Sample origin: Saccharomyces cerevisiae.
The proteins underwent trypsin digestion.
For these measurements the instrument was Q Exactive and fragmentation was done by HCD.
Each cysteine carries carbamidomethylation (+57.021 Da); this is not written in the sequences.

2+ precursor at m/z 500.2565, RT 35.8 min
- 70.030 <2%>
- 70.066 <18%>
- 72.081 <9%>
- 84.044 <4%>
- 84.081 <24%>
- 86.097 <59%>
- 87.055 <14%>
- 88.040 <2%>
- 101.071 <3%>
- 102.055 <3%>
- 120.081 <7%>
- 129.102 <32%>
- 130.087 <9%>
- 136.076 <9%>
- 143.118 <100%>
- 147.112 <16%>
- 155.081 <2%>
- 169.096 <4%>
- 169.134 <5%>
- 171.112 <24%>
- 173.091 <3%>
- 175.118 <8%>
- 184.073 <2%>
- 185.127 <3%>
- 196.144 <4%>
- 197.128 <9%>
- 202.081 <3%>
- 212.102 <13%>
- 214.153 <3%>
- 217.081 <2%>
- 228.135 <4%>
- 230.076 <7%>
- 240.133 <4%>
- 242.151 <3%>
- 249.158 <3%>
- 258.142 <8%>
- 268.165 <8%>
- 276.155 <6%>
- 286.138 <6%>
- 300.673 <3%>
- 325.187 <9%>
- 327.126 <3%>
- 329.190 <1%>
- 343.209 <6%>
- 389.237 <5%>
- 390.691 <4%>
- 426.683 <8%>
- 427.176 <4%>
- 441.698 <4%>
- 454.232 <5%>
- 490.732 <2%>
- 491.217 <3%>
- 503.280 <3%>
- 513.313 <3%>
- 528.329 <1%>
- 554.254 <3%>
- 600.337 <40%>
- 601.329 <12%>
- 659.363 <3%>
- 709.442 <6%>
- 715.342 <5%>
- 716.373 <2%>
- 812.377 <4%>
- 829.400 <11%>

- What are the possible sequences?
  GLNDPNIEK
Estimated confidence: 99%
Close rivals: n/a

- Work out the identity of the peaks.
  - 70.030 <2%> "none"
- 70.066 <18%> "imm(P)"
- 72.081 <9%> "none"
- 84.044 <4%> "imm(E-H2O)"
- 84.081 <24%> "imm(K-NH3)"
- 86.097 <59%> "imm(L/I)"
- 87.055 <14%> "imm(N)"
- 88.040 <2%> "imm(D)"
- 101.071 <3%> "none"
- 102.055 <3%> "imm(E)"
- 120.081 <7%> "none"
- 129.102 <32%> "y1-H2O"
- 130.087 <9%> "y1-NH3"
- 136.076 <9%> "none"
- 143.118 <100%> "a2"
- 147.112 <16%> "y1"
- 155.081 <2%> "none"
- 169.096 <4%> "none"
- 169.134 <5%> "none"
- 171.112 <24%> "b2"
- 173.091 <3%> "none"
- 175.118 <8%> "none"
- 184.073 <2%> "none"
- 185.127 <3%> "none"
- 196.144 <4%> "none"
- 197.128 <9%> "none"
- 202.081 <3%> "internal-ND-CO"
- 212.102 <13%> "internal-PN"
- 214.153 <3%> "none"
- 217.081 <2%> "none"
- 228.135 <4%> "internal-LN"
- 230.076 <7%> "internal-ND"
- 240.133 <4%> "none"
- 242.151 <3%> "none"
- 249.158 <3%> "none"
- 258.142 <8%> "y2-H2O"
- 268.165 <8%> "none"
- 276.155 <6%> "y2"
- 286.138 <6%> "none"
- 300.673 <3%> "y5++"
- 325.187 <9%> "internal-PNI"
- 327.126 <3%> "internal-NDP"
- 329.190 <1%> "none"
- 343.209 <6%> "none"
- 389.237 <5%> "y3"
- 390.691 <4%> "none"
- 426.683 <8%> "none"
- 427.176 <4%> "none"
- 441.698 <4%> "none"
- 454.232 <5%> "internal-PNIE"
- 490.732 <2%> "none"
- 491.217 <3%> "none"
- 503.280 <3%> "y4"
- 513.313 <3%> "none"
- 528.329 <1%> "none"
- 554.254 <3%> "none"
- 600.337 <40%> "y5"
- 601.329 <12%> "none"
- 659.363 <3%> "none"
- 709.442 <6%> "none"
- 715.342 <5%> "none"
- 716.373 <2%> "none"
- 812.377 <4%> "y7-NH3"
- 829.400 <11%> "y7"

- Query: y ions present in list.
  y1, y2, y3, y4, y5 and y7.

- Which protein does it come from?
  rRNA-processing protein UTP23 (UTP23, Q12339), residues 170 to 178.